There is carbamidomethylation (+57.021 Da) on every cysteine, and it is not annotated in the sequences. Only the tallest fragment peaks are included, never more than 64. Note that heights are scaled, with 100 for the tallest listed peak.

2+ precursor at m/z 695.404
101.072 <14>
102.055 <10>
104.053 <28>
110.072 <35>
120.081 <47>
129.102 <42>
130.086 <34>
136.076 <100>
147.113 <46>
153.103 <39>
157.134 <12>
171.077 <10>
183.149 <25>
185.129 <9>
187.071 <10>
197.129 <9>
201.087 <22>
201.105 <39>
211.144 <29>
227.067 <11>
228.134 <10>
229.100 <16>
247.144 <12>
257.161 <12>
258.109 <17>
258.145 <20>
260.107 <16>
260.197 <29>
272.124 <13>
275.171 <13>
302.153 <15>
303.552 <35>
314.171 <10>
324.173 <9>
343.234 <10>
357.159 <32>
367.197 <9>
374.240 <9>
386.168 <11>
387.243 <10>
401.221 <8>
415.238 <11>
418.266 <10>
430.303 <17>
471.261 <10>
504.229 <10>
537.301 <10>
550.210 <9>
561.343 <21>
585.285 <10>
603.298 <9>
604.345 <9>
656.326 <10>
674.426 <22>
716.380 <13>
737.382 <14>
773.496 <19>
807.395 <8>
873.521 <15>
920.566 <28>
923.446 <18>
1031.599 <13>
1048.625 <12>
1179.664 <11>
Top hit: LPMQFVLMGLIK (almost certain, 99%)
Chemical formula: C66H112N14O14S2; Intensity explained: 45%; Bond coverage: 9 of 11; Precursor neutral mass: 1388.793 Da
What each peak is: 101.07 immonium Q, 104.05 immonium M, 120.08 immonium F, 129.10 y1-H2O, 130.09 y1-NH3, 147.11 y1, 183.15 a2, 211.14 b2, 260.20 y2, 302.15 internal-LMG, 324.17 b3-H2O, 357.16 internal-PMQ, 401.22 internal-VLMG, 415.24 internal-LMGL, 430.30 y4, 504.23 internal-PMQF, 561.34 y5, 603.30 internal-PMQFV, 674.43 y6, 716.38 b6, 773.50 y7, 920.57 y8, 1031.60 y9-NH3, 1048.63 y9, 1179.66 y10
Looks chimeric with: IAEAEAAGADYVGEAEYVQK, 3+, precursor 695.33. Ions: 185.13 b2, 275.17 y2, 314.17 b3, 374.24 y3, 537.30 y4, 585.29 b6, 656.33 b7, 737.38 y6, 923.45 y8

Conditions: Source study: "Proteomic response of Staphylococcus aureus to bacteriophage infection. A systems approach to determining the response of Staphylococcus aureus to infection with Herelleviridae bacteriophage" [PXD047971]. The sample originates from Staphylococcus aureus. The digesting enzyme was trypsin. Source instrument: Q Exactive HF.